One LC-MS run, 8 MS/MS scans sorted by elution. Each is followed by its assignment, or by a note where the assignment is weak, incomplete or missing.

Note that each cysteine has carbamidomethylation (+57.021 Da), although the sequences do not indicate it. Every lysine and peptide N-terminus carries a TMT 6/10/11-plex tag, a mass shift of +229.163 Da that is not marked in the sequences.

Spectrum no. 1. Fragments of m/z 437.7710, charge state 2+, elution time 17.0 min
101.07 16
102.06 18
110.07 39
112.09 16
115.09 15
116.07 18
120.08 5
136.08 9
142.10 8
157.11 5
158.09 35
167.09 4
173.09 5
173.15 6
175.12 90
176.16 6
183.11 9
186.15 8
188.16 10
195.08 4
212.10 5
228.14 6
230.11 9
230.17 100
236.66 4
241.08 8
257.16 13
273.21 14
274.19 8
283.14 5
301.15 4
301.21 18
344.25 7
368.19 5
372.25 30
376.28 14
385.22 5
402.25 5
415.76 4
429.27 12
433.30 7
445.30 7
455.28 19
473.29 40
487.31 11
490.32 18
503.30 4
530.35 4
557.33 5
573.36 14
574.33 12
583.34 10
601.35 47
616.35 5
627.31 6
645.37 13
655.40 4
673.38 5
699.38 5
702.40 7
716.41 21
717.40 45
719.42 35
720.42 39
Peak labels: no ion series assigned
Interpretation: none found
Measured neutral mass: 873.527 Da

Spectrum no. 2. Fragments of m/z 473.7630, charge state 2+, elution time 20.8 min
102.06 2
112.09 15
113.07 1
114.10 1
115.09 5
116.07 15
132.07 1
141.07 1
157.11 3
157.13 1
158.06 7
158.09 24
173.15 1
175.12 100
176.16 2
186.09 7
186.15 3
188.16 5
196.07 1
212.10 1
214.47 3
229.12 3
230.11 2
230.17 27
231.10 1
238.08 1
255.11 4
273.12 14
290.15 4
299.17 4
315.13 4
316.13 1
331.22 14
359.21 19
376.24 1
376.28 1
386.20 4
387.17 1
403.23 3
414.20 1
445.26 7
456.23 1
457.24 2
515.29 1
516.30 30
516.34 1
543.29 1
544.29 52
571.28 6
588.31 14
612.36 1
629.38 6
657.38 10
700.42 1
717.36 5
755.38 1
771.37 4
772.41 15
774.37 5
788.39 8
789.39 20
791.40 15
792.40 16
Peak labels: no ion series assigned
Interpretation: no peptide assigned
Measured neutral mass: 945.511 Da

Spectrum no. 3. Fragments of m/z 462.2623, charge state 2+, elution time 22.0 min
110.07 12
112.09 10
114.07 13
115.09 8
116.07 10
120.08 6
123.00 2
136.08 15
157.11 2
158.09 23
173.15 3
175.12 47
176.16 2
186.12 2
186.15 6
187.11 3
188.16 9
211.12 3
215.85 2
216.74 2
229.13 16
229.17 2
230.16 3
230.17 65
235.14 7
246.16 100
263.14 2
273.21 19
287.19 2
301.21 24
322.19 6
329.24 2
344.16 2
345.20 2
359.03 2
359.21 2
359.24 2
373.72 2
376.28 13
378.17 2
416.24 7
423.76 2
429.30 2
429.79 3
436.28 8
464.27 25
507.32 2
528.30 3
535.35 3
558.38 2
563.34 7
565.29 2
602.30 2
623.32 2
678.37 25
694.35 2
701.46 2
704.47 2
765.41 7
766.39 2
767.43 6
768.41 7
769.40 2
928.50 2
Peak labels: no ion series assigned
Interpretation: unassigned
Measured neutral mass: 922.510 Da

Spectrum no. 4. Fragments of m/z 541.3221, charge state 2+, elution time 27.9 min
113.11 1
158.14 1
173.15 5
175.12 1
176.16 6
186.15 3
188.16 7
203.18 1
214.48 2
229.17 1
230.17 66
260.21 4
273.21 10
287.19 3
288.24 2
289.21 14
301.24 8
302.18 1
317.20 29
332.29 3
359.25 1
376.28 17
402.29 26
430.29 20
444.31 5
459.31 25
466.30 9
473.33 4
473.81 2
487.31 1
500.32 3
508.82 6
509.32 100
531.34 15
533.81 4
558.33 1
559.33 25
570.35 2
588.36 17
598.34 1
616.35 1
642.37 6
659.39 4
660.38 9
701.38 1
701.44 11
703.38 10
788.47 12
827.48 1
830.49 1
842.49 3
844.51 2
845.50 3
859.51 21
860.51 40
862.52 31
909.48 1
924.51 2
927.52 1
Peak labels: no ion series assigned
Interpretation: none found
Measured neutral mass: 1080.630 Da

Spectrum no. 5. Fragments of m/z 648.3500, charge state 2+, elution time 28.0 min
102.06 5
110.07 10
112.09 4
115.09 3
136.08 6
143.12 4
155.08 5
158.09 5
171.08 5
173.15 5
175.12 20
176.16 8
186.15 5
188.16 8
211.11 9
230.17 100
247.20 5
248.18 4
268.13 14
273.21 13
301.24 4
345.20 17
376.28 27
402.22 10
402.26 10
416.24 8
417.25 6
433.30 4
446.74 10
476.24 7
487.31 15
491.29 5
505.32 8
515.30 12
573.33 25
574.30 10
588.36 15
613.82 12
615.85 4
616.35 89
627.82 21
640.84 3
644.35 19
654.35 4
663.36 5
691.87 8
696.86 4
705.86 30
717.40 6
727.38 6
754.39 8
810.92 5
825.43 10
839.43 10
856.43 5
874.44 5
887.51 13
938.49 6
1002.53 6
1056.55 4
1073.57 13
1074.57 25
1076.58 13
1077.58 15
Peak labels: no ion series assigned
Interpretation: none found
Measured neutral mass: 1294.685 Da

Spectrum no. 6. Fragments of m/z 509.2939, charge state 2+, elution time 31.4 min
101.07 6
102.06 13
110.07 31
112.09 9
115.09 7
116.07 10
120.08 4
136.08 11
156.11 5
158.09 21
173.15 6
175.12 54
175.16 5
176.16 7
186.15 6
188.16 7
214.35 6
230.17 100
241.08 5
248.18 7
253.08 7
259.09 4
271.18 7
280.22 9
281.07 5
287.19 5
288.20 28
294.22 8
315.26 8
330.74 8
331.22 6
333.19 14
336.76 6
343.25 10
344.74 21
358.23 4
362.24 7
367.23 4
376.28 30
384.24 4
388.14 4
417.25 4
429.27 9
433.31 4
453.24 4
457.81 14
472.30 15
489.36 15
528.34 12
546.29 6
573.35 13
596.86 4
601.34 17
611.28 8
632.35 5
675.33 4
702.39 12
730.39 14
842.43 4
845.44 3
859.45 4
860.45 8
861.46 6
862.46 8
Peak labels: no ion series assigned
Interpretation: unassigned
Measured neutral mass: 1016.573 Da

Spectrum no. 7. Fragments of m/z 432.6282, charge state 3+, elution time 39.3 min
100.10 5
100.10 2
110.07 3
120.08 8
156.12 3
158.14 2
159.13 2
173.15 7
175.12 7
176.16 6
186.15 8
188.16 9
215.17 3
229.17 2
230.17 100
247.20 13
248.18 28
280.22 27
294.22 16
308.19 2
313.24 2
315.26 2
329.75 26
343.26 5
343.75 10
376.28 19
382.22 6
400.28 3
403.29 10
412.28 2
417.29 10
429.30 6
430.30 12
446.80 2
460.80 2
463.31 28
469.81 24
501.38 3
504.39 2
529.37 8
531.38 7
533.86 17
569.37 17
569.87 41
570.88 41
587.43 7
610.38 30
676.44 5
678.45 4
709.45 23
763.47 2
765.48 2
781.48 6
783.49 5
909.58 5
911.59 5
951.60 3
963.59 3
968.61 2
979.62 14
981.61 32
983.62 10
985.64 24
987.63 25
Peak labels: no ion series assigned
Interpretation: unidentified
Measured neutral mass: 1294.863 Da

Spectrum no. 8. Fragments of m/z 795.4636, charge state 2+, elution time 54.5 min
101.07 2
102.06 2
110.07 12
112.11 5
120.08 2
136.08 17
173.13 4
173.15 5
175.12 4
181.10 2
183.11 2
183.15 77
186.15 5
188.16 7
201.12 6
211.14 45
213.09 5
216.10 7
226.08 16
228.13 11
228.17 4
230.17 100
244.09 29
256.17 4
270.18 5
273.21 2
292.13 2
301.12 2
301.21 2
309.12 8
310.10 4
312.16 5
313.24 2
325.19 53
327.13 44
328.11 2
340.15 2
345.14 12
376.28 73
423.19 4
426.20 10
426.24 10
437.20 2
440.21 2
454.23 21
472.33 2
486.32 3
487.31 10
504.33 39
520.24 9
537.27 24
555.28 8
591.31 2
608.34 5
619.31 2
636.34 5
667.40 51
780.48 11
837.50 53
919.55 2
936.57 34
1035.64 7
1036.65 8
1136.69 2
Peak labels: no ion series assigned
Interpretation: unidentified
Measured neutral mass: 1588.913 Da

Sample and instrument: Species of origin: Mus musculus. Gastrocnemius or tibialis anterior lysed in SDC, trypsin digested, TMT 10-plex labeled, high-pH fractionated into 12 fractions; nanoLC (EASY-nLC 1000, C18, 90 min gradient) on Q Exactive HF, HCD. Conditions of this sample: material: skeletal muscle. The proteins had been digested by trypsin. Instrument | Q Exactive HF.